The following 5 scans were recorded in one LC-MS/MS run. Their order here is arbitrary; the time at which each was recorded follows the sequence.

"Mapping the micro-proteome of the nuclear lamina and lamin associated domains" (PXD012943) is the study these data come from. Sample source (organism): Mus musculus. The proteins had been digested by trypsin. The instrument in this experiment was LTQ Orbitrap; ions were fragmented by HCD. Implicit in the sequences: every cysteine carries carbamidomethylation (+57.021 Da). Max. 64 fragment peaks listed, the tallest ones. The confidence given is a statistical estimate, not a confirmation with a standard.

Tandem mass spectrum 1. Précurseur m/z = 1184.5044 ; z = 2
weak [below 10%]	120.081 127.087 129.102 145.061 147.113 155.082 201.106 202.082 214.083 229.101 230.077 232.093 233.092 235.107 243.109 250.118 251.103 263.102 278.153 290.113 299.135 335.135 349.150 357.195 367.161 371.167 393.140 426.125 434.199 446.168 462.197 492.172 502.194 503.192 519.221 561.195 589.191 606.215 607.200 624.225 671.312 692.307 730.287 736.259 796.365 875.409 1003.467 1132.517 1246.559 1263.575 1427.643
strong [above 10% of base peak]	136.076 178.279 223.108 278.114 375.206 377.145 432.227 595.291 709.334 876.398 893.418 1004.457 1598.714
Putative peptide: SGSYNDFGNYNQQPSNYGPMK (99%)
Assigned peaks:
120.08	imm F
127.09	int GP-CO
129.10	y1-H2O+
136.08	imm Y
145.06	b2+
147.11	y1+
155.08	int GP
201.11	int PM-CO
202.08	int SN
214.08	b3-H2O+
223.11	int SY-CO
229.10	int PM
230.08	int ND
232.09	b3+
233.09	int SY-H2O
235.11	int DF-CO
243.11	int NQ
250.12	int YN-CO
251.10	int SY
263.10	int DF
278.11	int YN
278.15	y2+
299.14	int PSN
335.14	int GNY
357.20	y3-H2O+
371.17	int NQQ
375.21	y3+
377.15	b4-H2O+
393.14	int YND
432.23	y4+
462.20	int PSNY
492.17	b5-NH3+
519.22	int PSNYG
595.29	y5+
606.22	b6-H2O+
607.20	b6-NH3+
624.23	b6+
692.31	y6-NH3+
709.33	y6+
796.37	y7+
875.41	y8-H2O+
876.40	y8-NH3+
893.42	y8+
1003.47	y9-H2O+
1004.46	y9-NH3+
1132.52	y10-NH3+
1246.56	y11-NH3+
1263.58	y11+
tR = 66.4 min

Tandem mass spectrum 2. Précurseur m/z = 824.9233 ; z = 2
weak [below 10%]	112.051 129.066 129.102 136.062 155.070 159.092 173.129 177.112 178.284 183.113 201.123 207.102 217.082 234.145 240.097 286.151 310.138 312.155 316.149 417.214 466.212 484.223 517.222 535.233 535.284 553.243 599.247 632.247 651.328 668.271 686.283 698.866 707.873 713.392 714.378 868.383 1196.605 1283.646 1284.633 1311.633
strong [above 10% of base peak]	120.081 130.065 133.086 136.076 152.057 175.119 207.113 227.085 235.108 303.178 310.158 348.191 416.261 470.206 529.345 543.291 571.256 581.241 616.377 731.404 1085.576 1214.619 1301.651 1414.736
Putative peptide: SFLSEK[Biotin]DSLLQR (90%)
Assigned peaks:
120.08	imm F
173.13	int LS-CO
175.12	y1+
183.11	int LS-H2O
201.12	int LS
207.11	a2+
217.08	int SE
235.11	b2+
286.15	y2-NH3+
303.18	y2+
316.15	int DSL
348.19	b3+
416.26	y3+
417.21	b4-H2O+
466.21	int EK[Biotin]-H2O
470.21	int K[Biotin]D
484.22	int EK[Biotin]
529.35	y4+
543.29	y7++
553.24	int SEK[Biotin]-H2O
571.26	int SEK[Biotin]
581.24	int EK[Biotin]D-H2O
599.25	int EK[Biotin]D
616.38	y5+
651.33	y9++
686.28	int SEK[Biotin]D
698.87	y10-H2O++
707.87	y10++
713.39	y6-H2O+
714.38	y6-NH3+
731.40	y6+
1085.58	y7+
1196.61	y8-H2O+
1214.62	y8+
1283.65	y9-H2O+
1284.63	y9-NH3+
1301.65	y9+
1414.74	y10+
tR = 98.0 min

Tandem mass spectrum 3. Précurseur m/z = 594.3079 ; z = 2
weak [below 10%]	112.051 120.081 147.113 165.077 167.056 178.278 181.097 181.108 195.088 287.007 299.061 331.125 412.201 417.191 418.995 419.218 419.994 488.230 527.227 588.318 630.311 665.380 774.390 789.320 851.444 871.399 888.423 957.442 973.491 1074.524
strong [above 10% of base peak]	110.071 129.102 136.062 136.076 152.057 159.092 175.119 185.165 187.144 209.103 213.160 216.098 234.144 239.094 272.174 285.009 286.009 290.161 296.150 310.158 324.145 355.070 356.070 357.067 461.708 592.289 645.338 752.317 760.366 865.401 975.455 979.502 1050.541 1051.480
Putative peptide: LVSQDGK[Biotin]SK (90%)
Assigned peaks:
129.10	y1-H2O+
147.11	y1+
185.17	a2+
213.16	b2+
234.14	y2+
331.13	int SQD
488.23	y7++
527.23	int DGK[Biotin]
588.32	y3+
645.34	y4+
760.37	y5+
871.40	y6-NH3+
888.42	y6+
957.44	y7-H2O+
975.46	y7+
1074.52	y8+
tR = 46.9 min

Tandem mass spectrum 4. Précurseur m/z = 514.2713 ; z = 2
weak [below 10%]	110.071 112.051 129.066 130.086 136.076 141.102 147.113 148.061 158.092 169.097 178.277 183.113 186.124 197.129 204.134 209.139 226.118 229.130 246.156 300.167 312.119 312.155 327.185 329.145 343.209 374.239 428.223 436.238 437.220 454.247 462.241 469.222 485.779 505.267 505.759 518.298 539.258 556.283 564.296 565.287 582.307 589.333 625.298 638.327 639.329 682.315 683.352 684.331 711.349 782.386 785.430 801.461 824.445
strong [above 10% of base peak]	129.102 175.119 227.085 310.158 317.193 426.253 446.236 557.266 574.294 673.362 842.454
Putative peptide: K[Biotin]VQEAAR (90%)
Assigned peaks:
158.09	y1-NH3+
175.12	y1+
229.13	y2-NH3+
246.16	y2+
300.17	y3-NH3+
317.19	y3+
327.19	a1+
329.15	int QEA
426.25	a2+
428.22	y4-H2O+
436.24	b2-H2O+
437.22	b2-NH3+
446.24	y4+
454.25	b2+
505.27	prec-H2O++
505.76	prec-NH3++
556.28	y5-H2O+
557.27	y5-NH3+
564.30	b3-H2O+
574.29	y5+
582.31	b3+
673.36	y6+
683.35	a4+
711.35	b4+
782.39	b5+
tR = 39.7 min

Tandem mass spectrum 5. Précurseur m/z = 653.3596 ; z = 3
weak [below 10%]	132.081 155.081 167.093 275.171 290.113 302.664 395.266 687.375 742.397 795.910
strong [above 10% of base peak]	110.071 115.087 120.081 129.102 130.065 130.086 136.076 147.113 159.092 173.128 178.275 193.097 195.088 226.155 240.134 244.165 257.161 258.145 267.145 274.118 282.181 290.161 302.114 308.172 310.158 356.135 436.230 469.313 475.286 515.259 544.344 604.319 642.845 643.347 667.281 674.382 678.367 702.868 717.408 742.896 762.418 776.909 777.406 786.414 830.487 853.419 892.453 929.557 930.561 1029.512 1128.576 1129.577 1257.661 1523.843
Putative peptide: HGLQPALLVHW[Dioxidation]AQSLQK (90%)
Assigned peaks:
110.07	imm H
129.10	y1-H2O+
130.09	y1-NH3+
147.11	y1+
159.09	imm W
167.09	a2+
195.09	b2+
257.16	y2-H2O+
258.15	y2-NH3+
267.15	b5++
275.17	y2+
282.18	int PAL
290.11	int W[Dioxidation]A
290.16	b3-H2O+
302.66	b6++
308.17	b3+
356.14	int HW[Dioxidation]
395.27	int PALL
436.23	b4+
475.29	y4+
515.26	y8++
604.32	b6+
642.85	b11++
674.38	y6+
678.37	b12++
717.41	b7+
742.40	b13++
742.90	b13++ M+1
776.91	b14-H2O++
830.49	b8+
892.45	y7+
929.56	b9+
930.56	b9+ M+1
1029.51	y8+
1128.58	y9+
1129.58	y9+ M+1
tR = 79.6 min